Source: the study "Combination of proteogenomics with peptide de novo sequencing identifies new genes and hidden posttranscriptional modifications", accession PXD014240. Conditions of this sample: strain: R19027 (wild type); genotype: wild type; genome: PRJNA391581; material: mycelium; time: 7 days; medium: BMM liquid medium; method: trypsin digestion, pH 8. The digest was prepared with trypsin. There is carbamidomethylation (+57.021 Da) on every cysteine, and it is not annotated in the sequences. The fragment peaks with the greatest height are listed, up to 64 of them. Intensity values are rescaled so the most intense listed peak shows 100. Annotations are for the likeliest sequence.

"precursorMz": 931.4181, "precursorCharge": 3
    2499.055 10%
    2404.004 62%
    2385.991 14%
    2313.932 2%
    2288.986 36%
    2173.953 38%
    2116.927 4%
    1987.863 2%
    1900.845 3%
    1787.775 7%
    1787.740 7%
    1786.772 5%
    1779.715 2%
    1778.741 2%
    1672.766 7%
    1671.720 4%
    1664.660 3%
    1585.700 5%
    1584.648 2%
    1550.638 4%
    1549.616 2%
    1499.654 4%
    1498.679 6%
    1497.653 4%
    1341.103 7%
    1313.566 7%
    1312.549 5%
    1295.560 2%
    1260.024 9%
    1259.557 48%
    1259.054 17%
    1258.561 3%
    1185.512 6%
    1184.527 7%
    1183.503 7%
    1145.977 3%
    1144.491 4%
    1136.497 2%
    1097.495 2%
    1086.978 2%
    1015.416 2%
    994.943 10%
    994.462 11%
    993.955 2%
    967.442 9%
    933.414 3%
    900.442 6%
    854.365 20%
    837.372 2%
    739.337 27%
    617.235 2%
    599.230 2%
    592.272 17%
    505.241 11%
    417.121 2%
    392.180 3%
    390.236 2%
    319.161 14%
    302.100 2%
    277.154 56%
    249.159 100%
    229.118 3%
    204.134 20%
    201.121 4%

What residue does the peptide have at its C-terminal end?
The residue is lysine (K).

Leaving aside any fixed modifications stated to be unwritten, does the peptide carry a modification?
Yes, specifically deamidation on N23.

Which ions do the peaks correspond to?
201.121 [internal SL]; 204.134 [y2]; 229.118 [internal LD]; 249.159 [a2]; 277.154 [b2]; 319.161 [y3]; 390.236 [b3]; 392.180 [internal YLD]; 417.121 [internal DDGE]; 505.241 [y4]; 592.272 [y5]; 739.337 [y6]; 854.365 [y7]; 967.442 [y8]; 993.955 [y18^2]; 1086.978 [y20^2]; 1144.491 [b21^2]; 1183.503 [y10]; 1258.561 [y23^2]; 1295.560 [b12]; 1312.549 [y11]; 1671.720 [y15]; 1786.772 [y16]; 1787.775 [y16 M+1]; 2385.991 [y22-17]; 2499.055 [y23-17]

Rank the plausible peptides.
LYLDDGESLDSSGKESEIDFSWN(+0.98)GK (confident, 99%)

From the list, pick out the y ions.
y2, y3, y4, y5, y6, y7, y8, y10, y11, y15, y16, y18, y20 and y23.

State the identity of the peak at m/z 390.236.
At m/z 390.236: b3, corresponding to the first 3 residues (LYL), charge 1+.

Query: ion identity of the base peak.
The peak at m/z 249.159 is a2: the first 2 residues (LY), charge 1+, minus CO.

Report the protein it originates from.
alpha-glucosidase (SMACR_08660, A0A8S8ZKC9), residues 802 to 826.